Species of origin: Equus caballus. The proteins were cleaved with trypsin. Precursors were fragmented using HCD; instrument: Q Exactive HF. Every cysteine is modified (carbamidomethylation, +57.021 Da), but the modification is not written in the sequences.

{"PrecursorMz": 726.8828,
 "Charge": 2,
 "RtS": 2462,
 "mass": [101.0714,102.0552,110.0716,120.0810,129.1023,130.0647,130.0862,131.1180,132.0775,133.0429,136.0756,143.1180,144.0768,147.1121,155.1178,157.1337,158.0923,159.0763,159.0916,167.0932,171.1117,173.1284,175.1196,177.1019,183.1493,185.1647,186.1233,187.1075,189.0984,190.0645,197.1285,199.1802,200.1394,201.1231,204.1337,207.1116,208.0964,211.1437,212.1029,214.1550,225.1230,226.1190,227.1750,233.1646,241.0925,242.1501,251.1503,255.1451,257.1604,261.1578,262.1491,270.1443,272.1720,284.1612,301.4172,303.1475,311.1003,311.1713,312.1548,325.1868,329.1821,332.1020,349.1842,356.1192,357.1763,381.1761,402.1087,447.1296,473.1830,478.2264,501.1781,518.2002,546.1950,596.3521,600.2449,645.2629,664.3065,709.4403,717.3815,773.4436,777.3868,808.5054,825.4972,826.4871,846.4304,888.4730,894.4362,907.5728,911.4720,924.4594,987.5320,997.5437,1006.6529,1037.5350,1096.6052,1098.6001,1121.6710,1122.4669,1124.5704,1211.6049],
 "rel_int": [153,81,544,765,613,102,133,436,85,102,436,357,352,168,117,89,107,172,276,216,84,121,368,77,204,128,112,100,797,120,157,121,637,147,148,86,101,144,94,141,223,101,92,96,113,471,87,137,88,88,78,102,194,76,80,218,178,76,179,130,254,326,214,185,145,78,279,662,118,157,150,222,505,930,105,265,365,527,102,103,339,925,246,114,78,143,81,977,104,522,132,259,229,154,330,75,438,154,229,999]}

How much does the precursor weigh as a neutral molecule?
The neutral mass is 1451.751 Da, from (m/z − 1.00728) × 2.

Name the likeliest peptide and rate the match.
LQSSLFLWESSR - 0.90

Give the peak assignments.
175.1196 y1; 262.1491 y2; 349.1842 y3; 478.2264 y4; 664.3065 y5; 777.3868 y6; 924.4594 y7; 1037.5350 y8; 1124.5704 y9; 1211.6049 y10; 242.1501 b2; 329.1821 b3; 158.0923 y1-NH3; 225.1230 b2-NH3; 311.1713 b3-H2O; 312.1548 b3-NH3; 214.1550 a2; 101.0714 immonium Q; 102.0552 immonium E; 120.0810 immonium F; 159.0916 immonium W

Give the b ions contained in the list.
b2 and b3.